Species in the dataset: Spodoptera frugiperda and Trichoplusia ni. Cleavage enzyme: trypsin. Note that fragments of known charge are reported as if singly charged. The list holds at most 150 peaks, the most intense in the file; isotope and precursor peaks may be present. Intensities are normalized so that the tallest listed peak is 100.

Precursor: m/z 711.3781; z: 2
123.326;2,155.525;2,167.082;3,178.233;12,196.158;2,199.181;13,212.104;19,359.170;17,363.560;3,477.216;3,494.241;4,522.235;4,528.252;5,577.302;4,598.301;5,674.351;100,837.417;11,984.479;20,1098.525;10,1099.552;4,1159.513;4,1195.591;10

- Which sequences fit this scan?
  1. IIPNFYPPFADK (high, 99%)

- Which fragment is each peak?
  199.181 is a2; 212.104 is PN internal; 359.170 is PNF internal; 522.235 is PNFY internal; 577.302 is y5; 598.301 is y10(2+); 674.351 is y6; 837.417 is y7; 984.479 is y8; 1098.525 is y9; 1195.591 is y10

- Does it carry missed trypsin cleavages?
  No missed sites.